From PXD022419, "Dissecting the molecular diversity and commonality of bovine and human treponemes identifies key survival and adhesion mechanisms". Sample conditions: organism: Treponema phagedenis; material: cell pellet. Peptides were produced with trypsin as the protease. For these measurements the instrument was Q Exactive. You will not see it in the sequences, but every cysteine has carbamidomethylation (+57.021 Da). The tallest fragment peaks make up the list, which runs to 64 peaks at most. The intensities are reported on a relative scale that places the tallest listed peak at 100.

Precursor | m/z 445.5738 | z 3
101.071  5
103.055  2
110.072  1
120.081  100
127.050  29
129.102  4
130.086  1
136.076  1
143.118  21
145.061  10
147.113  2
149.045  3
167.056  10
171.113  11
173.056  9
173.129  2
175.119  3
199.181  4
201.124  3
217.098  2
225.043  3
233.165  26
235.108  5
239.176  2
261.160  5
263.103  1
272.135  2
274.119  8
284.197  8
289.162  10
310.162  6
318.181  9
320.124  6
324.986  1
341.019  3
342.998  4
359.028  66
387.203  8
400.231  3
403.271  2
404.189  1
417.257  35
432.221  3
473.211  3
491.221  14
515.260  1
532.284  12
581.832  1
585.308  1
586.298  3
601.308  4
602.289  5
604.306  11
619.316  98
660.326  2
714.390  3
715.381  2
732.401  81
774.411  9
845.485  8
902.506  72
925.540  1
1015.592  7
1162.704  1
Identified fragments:
- 147.113: y1
- 417.257: y3
- 532.284: y4
- 619.316: y5
- 310.162: y5 2+
- 732.401: y6
- 845.485: y7
- 902.506: y8
- 1015.592: y9
- 581.832: y10 2+
- 173.056: b2
- 320.124: b3
- 129.102: y1-H2O
- 130.086: y1-NH3
- 400.231: y3-NH3
- 515.260: y4-NH3
- 601.308: y5-H2O
- 602.289: y5-NH3
- 714.390: y6-H2O
- 715.381: y6-NH3
- 585.308: b6-H2O
- 145.061: a2
- 143.118: internal IG-CO
- 171.113: internal IG
- 173.129: internal IS-CO
- 201.124: internal IS
- 233.165: internal FI-CO
- 235.108: internal DF-CO
- 261.160: internal FI
- 263.103: internal DF
- 284.197: internal IGL
- 318.181: internal FIG
- 473.211: internal SDNR
- 120.081: imm. F
Rank 1: GDFIGLISDNRK
Reliability: 99%
Elemental formula: C58H95N17O19 | Matched intensity: 72% | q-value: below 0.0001 | Precursor neutral mass: 1333.700 Da | Residues whose order the peaks leave open: G1-D2, N10-R11